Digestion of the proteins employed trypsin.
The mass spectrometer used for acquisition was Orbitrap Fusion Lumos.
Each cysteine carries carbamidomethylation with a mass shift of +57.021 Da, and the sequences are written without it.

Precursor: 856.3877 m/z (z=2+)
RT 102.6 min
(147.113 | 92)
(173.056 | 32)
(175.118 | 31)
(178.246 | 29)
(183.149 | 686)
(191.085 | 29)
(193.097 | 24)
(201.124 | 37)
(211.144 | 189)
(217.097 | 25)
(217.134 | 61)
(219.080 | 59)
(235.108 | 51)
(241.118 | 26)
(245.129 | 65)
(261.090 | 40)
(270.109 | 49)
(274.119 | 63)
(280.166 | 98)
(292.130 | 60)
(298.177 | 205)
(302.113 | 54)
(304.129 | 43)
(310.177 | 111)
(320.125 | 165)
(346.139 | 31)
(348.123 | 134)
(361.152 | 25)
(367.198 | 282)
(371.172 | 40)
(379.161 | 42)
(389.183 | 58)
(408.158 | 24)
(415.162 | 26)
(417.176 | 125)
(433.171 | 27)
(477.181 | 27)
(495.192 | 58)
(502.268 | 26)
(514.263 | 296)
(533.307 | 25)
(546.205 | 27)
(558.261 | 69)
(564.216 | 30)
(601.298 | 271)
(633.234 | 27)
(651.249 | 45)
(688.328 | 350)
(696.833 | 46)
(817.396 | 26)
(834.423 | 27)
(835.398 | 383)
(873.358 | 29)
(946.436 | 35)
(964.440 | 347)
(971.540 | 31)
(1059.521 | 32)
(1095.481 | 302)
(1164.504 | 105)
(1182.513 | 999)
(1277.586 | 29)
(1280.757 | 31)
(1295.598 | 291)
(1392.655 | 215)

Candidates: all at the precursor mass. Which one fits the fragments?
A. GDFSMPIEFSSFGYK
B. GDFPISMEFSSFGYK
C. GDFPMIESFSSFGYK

Option B, GDFPISMEFSSFGYK. Tally of matched b and y ions: 12 for A, 16 for B and 13 for C.

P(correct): 99%
Fragment ions: y1 147.11 | y2 310.18 | y3 367.20 | y4 514.26 | y5 601.30 | y6 688.33 | y7 835.40 | y8 964.44 | y9 1095.48 | y10 1182.51 | y11 1295.60 | y12 1392.66 | y12++ 696.83 | b2 173.06 | b3 320.13 | b4 417.18 | y7-H2O 817.40 | y8-H2O 946.44 | y10-H2O 1164.50 | y11-H2O 1277.59 | b3-H2O 302.11 | a3 292.13 | a4 389.18 | int PI-CO 183.15 | int SM-CO 191.09 | int IS 201.12 | int PI 211.14 | int FS-H2O 217.10 | int FP-CO 217.13 | int SM 219.08 | int FS 235.11 | int FP 245.13 | int ME 261.09 | int PIS-H2O 280.17 | int PIS 298.18 | int SME 348.12 | int SSFG 379.16 | int MEF 408.16 | int SMEF 495.19 | int PISME 558.26